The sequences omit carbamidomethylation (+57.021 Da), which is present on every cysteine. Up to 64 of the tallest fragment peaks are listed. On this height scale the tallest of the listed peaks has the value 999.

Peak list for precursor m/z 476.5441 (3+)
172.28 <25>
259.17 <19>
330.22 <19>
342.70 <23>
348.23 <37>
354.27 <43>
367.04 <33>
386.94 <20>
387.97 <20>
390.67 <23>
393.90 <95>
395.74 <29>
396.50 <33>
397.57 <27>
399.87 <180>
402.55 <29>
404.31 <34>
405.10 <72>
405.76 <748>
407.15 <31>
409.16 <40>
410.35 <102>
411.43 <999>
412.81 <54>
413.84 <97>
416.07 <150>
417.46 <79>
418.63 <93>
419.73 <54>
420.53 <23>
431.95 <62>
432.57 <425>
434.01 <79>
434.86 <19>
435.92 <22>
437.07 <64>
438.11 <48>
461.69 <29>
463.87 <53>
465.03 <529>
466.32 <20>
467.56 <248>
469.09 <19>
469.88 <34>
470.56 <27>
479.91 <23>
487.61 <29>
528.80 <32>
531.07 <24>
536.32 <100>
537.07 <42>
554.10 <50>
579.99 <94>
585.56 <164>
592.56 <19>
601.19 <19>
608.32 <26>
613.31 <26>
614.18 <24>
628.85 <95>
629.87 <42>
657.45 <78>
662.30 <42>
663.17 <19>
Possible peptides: {"NGSLKPGS[+79.9663]S[+79.9663]HRK": "99%"}
Modified residues: phosphorylation on S8 and phosphorylation on S9
Formula: C52H92N20O23P2
Calculated mass: 1426.6119 Da
Precursor error: -1.0 ppm
Bond coverage: 4 of 11
Species: Mus musculus
Observed mass: 1426.610 Da
Order not shown by the fragments: N1-G2, L4-K5, P6-S8, S9-K12
Labelled peaks: {"b8++": 411.43, "y6++ or y7-H3PO4++": 416.07, "y7++": 465.03, "y9-H3PO4++": 536.32, "y10-H3PO4++": 579.99, "y9++": 585.56, "y10++": 628.85}

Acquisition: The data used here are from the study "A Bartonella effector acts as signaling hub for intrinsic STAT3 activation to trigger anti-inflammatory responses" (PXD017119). The sample was sourced from Mus musculus. The sample: strain: JAWS II; extract: TiO2 phosphopeptide enrichment. Mass spectrometer: LTQ Orbitrap Elite. Fragments were measured at unit resolution, so match them within 0.5 m/z.